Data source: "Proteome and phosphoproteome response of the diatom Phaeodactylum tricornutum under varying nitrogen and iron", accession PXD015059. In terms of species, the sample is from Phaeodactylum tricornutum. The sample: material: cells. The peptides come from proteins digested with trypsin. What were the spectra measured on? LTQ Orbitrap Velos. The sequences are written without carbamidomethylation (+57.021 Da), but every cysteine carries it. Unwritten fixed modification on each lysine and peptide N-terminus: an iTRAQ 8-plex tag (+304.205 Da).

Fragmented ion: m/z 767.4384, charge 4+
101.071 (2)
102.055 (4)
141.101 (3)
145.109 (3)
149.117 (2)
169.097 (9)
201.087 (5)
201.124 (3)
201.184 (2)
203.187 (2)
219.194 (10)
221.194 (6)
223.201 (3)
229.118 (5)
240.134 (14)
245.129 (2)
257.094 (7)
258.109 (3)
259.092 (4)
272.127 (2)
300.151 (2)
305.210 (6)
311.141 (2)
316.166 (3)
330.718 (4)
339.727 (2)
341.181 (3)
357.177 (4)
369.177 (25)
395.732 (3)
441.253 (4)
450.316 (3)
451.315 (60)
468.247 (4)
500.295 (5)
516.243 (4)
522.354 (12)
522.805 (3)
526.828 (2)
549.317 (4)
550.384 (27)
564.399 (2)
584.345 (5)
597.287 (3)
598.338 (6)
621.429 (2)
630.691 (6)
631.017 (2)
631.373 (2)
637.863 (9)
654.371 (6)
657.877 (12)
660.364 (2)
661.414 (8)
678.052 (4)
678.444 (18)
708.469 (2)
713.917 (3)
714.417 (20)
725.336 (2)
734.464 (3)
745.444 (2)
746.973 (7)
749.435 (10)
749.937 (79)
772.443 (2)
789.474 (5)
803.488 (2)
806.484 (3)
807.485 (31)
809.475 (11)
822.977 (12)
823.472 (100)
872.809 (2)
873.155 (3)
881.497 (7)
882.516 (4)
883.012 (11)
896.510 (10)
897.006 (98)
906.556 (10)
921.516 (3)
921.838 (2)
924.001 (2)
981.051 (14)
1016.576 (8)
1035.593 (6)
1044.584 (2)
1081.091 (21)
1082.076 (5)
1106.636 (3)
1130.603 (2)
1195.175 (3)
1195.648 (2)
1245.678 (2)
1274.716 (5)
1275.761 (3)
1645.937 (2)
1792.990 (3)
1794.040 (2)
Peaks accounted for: {"823.472": "b9²⁺", "897.006": "b10²⁺", "749.937": "b8²⁺", "451.315": "y1", "807.485": "y4", "550.384": "y2", "369.177": "int PAAE", "1081.091": "b14²⁺", "714.417": "b7²⁺", "678.444": "y3", "981.051": "b12²⁺", "240.134": "int PAA", "657.877": "b6²⁺", "906.556": "y5", "169.097": "int PA", "637.863": "y9²⁺", "661.414": "y3-NH3", "1016.576": "b13²⁺", "1035.593": "y6", "305.210": "intact tag", "789.474": "y4-H2O", "229.118": "int ID", "584.345": "b5²⁺", "1274.716": "y9", "201.087": "int AE", "468.247": "int PAAEV", "102.055": "E immonium", "357.177": "int VEQ", "1106.636": "y7", "316.166": "int FPA", "141.101": "int PA-CO", "597.287": "int PAAEVE", "1792.990": "b10", "201.124": "int SI", "395.732": "y4-NH3²⁺", "258.109": "int EQ", "101.071": "Q immonium", "526.828": "b4²⁺", "1645.937": "b9", "339.727": "y3²⁺", "245.129": "int FP"}
Call: KSIDDFLAFFPAAEVEQVK (0.99)
Formula: C122[13C]21H224N31[15N]3O39; Calculated mass: 3065.7206 Da; Error: +1.3 ppm; Backbone bonds with an ion: 14 of 18; Order not fixed by the main ion series: K1-D4, P11-A12